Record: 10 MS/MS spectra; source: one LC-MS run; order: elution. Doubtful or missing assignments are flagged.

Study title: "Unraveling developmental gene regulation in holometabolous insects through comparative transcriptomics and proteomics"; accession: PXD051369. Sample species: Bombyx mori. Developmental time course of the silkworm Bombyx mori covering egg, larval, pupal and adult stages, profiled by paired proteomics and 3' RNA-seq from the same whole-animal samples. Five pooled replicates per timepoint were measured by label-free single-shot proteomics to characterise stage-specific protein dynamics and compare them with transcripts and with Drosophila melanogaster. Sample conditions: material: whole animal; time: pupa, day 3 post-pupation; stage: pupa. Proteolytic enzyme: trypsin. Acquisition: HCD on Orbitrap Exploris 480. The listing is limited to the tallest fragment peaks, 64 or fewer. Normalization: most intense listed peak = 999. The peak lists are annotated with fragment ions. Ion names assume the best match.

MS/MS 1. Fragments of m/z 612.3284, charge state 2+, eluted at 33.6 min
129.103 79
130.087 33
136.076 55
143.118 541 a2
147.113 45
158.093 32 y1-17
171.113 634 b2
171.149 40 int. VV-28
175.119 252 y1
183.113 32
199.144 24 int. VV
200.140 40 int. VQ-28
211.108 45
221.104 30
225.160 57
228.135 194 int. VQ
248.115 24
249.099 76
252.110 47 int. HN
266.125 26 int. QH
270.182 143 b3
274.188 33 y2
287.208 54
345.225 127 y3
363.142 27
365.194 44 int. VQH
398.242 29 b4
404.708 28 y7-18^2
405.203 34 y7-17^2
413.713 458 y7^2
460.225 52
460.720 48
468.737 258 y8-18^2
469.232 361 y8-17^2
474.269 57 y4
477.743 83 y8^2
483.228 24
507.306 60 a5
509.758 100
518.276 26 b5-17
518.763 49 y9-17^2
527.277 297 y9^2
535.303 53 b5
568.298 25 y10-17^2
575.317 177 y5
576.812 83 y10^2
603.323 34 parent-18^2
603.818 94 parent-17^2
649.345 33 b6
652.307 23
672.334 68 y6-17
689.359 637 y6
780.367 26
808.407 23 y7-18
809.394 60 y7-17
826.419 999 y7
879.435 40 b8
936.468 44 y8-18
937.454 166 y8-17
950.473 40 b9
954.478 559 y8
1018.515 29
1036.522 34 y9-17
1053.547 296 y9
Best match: AVVQHNTEAVR (99%)
Mods: none
Monoisotopic mass: 1222.6418 Da
Precursor mass error: +0.3 ppm
Bond coverage: 10 of 10
Observed mass: 1222.642 Da

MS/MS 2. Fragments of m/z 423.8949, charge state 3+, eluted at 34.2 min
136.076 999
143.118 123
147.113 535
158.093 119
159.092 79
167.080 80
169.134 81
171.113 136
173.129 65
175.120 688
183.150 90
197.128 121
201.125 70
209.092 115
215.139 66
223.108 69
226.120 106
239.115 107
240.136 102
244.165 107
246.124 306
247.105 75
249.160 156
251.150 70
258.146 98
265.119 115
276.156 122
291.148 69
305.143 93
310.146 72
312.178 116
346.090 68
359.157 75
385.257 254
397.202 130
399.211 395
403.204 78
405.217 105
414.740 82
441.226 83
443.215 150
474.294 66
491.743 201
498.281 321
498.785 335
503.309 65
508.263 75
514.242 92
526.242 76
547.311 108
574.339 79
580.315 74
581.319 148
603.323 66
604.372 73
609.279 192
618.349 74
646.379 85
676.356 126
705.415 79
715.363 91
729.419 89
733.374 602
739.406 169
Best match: unknown
Observed mass: 1268.663 Da

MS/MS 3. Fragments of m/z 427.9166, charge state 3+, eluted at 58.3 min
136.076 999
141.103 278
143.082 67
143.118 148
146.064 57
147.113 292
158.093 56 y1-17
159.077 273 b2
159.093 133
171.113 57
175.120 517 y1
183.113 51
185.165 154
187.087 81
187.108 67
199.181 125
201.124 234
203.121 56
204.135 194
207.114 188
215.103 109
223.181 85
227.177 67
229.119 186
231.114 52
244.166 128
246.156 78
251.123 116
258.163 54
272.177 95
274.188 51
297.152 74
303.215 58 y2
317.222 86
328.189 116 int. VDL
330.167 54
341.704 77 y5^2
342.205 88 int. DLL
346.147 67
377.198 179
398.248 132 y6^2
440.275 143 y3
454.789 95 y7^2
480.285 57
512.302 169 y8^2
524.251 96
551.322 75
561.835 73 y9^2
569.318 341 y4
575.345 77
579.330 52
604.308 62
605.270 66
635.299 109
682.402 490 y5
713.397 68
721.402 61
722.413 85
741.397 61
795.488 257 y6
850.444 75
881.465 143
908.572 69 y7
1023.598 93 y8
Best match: SAVDLLIEHKR with an M+1 precursor (99%)
Mods: none
Monoisotopic mass: 1279.7248 Da
Bond coverage: 9 of 10
Observed mass: 1280.728 Da (M+1 peak)

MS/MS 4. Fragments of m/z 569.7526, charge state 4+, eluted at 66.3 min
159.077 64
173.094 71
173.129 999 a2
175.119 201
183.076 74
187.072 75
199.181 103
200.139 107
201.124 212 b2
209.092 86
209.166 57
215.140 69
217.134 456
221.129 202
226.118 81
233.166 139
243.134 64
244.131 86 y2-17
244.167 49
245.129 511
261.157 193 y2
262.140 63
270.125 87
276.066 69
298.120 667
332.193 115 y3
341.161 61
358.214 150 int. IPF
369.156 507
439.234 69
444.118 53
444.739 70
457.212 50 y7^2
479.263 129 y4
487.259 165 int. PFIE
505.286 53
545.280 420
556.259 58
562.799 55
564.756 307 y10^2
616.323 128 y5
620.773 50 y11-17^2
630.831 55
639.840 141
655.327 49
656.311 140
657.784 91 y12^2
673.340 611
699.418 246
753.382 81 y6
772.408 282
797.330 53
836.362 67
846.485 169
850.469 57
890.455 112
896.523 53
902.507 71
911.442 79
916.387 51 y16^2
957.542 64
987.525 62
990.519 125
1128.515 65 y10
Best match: SIPFIEC(cam)N(deam)GEGGTC(cam)HHFANK (90%)
Mods: carbamidomethylation on C7, deamidation on N8 and carbamidomethylation on C14
Monoisotopic mass: 2274.9786 Da
Precursor mass error: +1.2 ppm
Bond coverage: 10 of 19
Observed mass: 2274.981 Da

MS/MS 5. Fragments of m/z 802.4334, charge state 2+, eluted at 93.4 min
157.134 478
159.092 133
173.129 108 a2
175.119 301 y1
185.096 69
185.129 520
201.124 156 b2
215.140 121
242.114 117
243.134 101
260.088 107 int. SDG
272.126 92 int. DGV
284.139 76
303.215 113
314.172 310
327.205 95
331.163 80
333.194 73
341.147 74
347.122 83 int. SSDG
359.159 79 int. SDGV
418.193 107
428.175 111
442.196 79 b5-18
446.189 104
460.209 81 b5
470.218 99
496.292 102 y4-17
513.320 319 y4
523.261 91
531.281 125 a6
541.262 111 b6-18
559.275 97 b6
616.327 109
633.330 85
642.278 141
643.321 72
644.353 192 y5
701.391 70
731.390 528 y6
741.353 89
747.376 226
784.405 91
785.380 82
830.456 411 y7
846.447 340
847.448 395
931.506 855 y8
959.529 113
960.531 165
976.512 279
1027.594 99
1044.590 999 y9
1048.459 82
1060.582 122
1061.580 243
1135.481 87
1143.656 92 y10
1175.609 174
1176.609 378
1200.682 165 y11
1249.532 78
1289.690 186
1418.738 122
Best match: LSSDGVLTVSMPLQR with an M+1 precursor (99%)
Mods: none
Monoisotopic mass: 1601.8447 Da
Bond coverage: 10 of 14
Observed mass: 1602.852 Da (M+1 peak)

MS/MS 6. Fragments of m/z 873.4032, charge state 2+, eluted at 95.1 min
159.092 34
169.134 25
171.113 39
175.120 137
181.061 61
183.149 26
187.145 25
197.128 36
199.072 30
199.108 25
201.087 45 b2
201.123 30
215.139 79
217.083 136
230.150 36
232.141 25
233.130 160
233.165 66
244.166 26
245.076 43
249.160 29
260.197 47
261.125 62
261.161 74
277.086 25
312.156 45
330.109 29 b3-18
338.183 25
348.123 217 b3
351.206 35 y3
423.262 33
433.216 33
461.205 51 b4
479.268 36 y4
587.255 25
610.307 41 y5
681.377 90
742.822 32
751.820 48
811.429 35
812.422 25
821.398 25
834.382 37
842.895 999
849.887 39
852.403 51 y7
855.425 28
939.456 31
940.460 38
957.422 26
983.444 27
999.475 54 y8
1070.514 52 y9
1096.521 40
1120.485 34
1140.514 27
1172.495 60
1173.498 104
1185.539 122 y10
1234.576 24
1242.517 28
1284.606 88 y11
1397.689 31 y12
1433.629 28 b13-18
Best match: AEM(ox)IVDAFNQMQGFK with an M+1 precursor (90%)
Mods: oxidation on M3
Monoisotopic mass: 1743.7960 Da
Bond coverage: 10 of 14
Observed mass: 1744.792 Da (M+1 peak)

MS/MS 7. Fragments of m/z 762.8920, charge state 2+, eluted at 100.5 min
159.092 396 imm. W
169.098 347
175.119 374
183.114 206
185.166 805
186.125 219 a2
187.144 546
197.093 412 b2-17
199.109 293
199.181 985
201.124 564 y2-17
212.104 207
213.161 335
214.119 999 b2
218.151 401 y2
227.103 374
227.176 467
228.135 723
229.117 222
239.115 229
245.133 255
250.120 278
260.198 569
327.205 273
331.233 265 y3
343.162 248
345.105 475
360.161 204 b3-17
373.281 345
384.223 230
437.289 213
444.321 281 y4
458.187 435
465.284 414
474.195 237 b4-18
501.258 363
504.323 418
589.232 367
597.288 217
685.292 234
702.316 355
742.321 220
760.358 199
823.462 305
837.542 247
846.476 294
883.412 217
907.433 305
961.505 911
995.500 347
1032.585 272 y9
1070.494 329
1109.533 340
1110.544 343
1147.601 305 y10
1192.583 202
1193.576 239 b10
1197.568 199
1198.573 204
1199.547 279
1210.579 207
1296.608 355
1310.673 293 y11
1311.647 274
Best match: VNYDSDSWLLIAK with an M+1 precursor (99%)
Mods: none
Monoisotopic mass: 1522.7668 Da
Bond coverage: 6 of 12
Observed mass: 1523.769 Da (M+1 peak)

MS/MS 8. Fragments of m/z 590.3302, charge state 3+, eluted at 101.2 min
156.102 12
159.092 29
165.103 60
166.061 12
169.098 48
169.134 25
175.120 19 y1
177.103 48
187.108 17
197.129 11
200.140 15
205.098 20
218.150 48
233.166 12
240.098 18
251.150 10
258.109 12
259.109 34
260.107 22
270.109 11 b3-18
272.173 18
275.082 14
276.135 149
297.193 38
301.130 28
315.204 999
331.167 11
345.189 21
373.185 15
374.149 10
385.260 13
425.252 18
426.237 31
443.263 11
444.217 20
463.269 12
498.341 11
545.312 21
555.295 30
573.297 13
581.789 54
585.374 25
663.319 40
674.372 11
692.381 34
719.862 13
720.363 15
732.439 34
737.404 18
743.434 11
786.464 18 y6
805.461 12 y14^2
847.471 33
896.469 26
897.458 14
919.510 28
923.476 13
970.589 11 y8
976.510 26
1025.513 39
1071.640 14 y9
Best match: ASEQPALTAIHTIFLR with an M+1 precursor (70%)
Observed mass: 1767.969 Da (M+1 peak)

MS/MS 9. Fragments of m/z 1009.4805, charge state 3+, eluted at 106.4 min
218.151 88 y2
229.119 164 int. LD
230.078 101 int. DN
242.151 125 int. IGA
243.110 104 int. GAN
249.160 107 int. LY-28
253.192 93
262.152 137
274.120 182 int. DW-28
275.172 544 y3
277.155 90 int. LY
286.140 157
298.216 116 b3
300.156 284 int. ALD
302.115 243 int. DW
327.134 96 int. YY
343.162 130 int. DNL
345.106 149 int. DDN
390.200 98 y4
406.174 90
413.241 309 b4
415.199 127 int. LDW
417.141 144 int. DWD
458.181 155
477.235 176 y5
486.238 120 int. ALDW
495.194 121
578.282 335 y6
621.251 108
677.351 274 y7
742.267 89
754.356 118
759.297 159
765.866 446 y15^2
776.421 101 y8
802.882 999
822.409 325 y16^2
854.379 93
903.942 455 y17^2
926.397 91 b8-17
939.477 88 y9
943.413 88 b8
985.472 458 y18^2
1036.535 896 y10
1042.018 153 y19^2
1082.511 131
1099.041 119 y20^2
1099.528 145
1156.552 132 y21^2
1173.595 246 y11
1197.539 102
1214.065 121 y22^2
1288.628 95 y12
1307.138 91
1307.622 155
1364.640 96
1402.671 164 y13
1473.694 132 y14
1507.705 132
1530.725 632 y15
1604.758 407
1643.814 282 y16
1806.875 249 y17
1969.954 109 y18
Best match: IALDWDDNLYYIGANDHPYVVTSDGAK with an M+1 precursor (99%)
Mods: none
Monoisotopic mass: 3024.4141 Da
Bond coverage: 23 of 26
Observed mass: 3025.420 Da (M+1 peak)

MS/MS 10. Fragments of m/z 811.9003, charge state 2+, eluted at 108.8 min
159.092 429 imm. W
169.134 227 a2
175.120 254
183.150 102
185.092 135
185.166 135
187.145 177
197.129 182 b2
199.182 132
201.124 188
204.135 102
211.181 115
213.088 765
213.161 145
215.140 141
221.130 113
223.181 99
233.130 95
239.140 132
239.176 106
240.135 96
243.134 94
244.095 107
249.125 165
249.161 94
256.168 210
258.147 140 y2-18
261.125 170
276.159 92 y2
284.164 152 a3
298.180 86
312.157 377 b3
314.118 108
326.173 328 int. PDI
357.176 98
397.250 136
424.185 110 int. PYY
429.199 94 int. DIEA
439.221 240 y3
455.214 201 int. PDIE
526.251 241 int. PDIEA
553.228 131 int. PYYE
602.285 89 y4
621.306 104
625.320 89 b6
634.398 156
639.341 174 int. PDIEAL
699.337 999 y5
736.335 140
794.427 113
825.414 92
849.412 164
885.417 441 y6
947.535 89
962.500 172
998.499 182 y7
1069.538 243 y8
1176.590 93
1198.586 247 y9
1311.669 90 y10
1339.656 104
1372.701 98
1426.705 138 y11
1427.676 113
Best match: VPDIEALWPYYEK (90%)
Mods: none
Monoisotopic mass: 1621.8028 Da
Precursor mass error: -10.3 ppm
Bond coverage: 10 of 12
Observed mass: 1621.786 Da